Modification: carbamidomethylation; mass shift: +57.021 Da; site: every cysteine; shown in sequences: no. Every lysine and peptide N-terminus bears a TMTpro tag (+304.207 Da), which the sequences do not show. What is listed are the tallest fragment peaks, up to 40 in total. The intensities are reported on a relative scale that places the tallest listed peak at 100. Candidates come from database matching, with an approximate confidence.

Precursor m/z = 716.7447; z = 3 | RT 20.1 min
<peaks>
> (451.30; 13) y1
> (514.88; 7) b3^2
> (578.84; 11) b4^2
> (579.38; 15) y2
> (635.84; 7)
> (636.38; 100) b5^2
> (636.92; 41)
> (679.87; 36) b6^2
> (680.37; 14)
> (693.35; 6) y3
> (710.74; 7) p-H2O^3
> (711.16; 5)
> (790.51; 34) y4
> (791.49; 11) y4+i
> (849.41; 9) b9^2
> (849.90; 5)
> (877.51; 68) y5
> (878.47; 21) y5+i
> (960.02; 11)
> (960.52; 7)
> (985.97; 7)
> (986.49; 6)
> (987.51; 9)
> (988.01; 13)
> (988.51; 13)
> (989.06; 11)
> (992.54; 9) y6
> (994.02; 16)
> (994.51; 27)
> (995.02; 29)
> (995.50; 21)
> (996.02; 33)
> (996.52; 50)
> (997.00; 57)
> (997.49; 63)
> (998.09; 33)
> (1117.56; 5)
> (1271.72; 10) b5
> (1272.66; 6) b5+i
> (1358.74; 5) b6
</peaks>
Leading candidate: KQYQDSPNQK
Posterior probability: 99%
Formula: C76[13C]21H157N19[15N]6O28; Precursor error: -1.6 ppm; Share of listed intensity explained: 43%; Bond coverage: 7 of 9; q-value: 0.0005; Protein match: m7GpppN-mRNA hydrolase (DCP2, Q8IU60); Protein positions: 324-333; Species: Homo sapiens; Measured neutral mass: 2147.212 Da; Residues whose order the peaks leave open: K1-Y3

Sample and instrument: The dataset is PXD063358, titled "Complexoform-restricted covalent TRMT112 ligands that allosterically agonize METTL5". The sample under study is from Homo sapiens. Conditions of this sample: strain: Ramos; material: cells; extract: streptavidin enrichment of probe-labelled proteins (protein-directed ABPP); method: TMT multiplex, MS3, Orbitrap; multiplexed conditions: DMSO or competitors FWG-1A, FWG-1B, FWG-2A, FWG-2B (50 µM, 3 h) followed by alkyne probes FWG-3A, FWG-3B, FWG-4A, FWG-4B (10 µM, 1 h); fraction: 08. The enzyme used for digestion was trypsin. The spectra were recorded with CID fragmentation. Fragment masses are of low resolution, good to about 0.5 m/z.